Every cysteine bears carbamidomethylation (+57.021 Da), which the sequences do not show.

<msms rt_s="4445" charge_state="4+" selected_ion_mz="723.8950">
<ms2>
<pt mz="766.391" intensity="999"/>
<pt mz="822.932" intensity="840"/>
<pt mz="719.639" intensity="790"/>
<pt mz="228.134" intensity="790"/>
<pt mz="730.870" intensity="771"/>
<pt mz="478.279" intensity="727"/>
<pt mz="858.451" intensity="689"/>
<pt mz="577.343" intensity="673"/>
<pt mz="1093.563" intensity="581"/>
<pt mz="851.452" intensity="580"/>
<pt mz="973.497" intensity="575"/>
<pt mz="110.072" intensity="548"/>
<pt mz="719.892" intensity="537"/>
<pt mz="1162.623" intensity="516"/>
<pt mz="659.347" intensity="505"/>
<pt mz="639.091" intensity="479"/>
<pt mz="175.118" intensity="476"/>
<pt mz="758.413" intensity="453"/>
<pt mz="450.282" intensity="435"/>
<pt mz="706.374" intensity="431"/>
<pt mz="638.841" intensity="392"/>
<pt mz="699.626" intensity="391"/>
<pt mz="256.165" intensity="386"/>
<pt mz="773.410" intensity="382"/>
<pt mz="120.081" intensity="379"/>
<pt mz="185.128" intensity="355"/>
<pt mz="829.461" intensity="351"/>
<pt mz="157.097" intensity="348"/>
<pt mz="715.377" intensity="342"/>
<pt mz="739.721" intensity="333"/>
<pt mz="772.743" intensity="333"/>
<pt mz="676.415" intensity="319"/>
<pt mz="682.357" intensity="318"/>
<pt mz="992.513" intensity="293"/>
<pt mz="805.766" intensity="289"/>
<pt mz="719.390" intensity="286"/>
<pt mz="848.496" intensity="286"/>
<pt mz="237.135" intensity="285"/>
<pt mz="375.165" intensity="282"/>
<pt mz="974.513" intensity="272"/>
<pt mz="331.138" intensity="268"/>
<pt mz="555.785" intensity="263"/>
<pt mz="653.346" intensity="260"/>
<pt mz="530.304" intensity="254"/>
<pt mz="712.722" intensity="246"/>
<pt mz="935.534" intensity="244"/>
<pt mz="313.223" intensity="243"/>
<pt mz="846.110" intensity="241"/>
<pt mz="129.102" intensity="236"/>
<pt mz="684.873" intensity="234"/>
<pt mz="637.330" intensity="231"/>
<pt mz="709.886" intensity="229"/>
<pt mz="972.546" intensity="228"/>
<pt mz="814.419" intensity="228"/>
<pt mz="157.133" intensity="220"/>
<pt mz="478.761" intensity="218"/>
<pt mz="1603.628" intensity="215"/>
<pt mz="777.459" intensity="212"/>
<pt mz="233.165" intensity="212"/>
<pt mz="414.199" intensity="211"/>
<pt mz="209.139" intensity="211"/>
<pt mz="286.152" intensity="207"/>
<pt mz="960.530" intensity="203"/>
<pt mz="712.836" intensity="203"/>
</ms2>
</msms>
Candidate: VGALHVVTASK[GG]AIAHNVHSQVENLQR
Match confidence: near certain, 99%
PTMs: a diglycine remnant of ubiquitin on K11
Formula: C124H206N42O38
Theoretical neutral mass: 2891.5478 Da
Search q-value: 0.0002
From protein: Aspartate aminotransferase (A0A0F7SQ42)
Location: 265-290
Species: Phaffia rhodozyma
Annotated peaks: Imm-H (110.072) | a2 (129.102) | b2 (157.097) | int(AL-CO) (157.133) | y1 (175.118) | int(AL) (185.128) | int(HV-CO) (209.139) | b3 (228.134) | int(HV) (237.135) | int(AIA) (256.165) | y2-NH3 (286.152) | a5 (450.282) | b5 (478.279) | y4 (530.304) | y9++ (555.785) | b6 (577.343) | y16+++ (653.346) | y5 (659.347) | b7 (676.415) | y17+++ (682.357) | y24++++ (684.873) | precursor-H2O++++ (719.390) | precursor-NH3++++ (719.639) | precursor-NH3++++ iso1 (719.892) | y12++ (730.870) | y19+++ (739.721) | y6 (758.413) | y13++ (766.391) | y20+++ (772.743) | b8 (777.459) | y21+++ (805.766) | y14-NH3++ (814.419) | y14++ (822.932) | b9 (848.496) | y22+++ (851.452) | y15++ (858.451) | b10 (935.534) | b18++ (960.530) | y8 (973.497)

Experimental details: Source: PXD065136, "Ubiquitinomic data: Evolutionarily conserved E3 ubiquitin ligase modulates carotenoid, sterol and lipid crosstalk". organism=Phaffia rhodozyma. Sample details: strain: CBS 6938; genotype: wild type; material: cells; time: 12 h culture; extract: K-ε-GG ubiquitin remnant peptide enrichment. Protease: trypsin. Fragmentation: HCD; instrument: Q Exactive HF-X.